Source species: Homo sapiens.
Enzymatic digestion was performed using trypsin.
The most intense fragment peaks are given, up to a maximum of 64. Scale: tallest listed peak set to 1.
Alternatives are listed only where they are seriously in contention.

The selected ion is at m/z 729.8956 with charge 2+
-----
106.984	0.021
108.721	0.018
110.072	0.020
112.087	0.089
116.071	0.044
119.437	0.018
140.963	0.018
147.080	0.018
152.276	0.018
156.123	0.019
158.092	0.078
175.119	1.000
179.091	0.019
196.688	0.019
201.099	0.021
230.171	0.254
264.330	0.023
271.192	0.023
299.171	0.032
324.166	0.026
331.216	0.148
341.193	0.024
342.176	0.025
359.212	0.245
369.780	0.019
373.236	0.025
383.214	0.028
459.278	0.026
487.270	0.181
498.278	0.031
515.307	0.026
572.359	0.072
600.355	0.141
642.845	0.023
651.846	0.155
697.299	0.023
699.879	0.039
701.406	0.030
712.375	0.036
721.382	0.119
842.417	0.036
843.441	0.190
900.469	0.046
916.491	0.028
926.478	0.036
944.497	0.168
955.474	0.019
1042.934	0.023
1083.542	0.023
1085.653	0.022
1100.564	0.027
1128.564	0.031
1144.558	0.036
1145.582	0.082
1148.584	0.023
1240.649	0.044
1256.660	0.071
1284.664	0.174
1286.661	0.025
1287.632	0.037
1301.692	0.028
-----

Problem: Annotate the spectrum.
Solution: 112.09 imm. R-17; 158.09 y1-17; 175.12 y1; 230.17 tag ion; 331.22 y2; 341.19 int PSR; 359.21 b1; 459.28 a2; 487.27 b2; 498.28 y4-17; 515.31 y4; 572.36 a3; 600.36 b3; 642.85 b9^2; 712.38 b4-17; 721.38 precursor-17^2; 842.42 y7-17; 843.44 b5; 916.49 a6; 926.48 b6-18; 944.50 b6; 1083.54 y9-17; 1100.56 y9; 1128.56 b8; 1284.66 b9

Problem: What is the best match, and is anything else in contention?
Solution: [TMT6plex]-EQLENTPSRR
Estimated probability: 98%